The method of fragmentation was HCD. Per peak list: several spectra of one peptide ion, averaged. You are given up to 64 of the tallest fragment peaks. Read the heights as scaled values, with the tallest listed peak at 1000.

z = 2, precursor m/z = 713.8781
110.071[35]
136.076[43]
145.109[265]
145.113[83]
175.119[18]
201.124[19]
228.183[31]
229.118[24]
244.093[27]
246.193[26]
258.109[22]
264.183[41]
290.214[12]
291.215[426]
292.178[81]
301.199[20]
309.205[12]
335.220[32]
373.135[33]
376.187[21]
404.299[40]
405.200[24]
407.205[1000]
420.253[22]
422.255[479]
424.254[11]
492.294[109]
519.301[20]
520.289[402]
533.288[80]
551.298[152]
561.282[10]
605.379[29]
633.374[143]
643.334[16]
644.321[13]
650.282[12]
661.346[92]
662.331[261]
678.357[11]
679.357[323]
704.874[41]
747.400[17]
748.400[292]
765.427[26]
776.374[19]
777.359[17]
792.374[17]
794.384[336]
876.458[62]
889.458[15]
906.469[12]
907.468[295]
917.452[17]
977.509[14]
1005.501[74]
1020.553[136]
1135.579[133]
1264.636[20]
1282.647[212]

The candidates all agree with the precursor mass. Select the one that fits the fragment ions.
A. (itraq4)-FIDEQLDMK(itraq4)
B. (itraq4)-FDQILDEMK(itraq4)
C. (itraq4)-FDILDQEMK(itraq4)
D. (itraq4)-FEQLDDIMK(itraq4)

Answer: C
For the b and y ions, the match counts are 7 for A, 9 for B, 15 for C and 5 for D.

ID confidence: 99%
Fragment ions: 291.215 [y1], 422.255 [y2], 551.298 [y3], 679.357 [y4], 794.384 [y5], 907.468 [y6], 1020.553 [y7], 1135.579 [y8], 292.178 [b1], 407.205 [b2], 520.289 [b3], 633.374 [b4], 748.400 [b5], 876.458 [b6], 1005.501 [b7], 533.288 [y3-H2O], 661.346 [y4-H2O], 662.331 [y4-NH3], 776.374 [y5-H2O], 777.359 [y5-NH3], 889.458 [y6-H2O], 264.183 [a1], 492.294 [a3], 605.379 [a4], 977.509 [a7], 704.874 [precursor-H2O++], 201.124 [internal DI-CO], 229.118 [internal DI], 244.093 [internal DQ], 258.109 [internal QE], 373.135 [internal DQE], 145.109 [tag ion]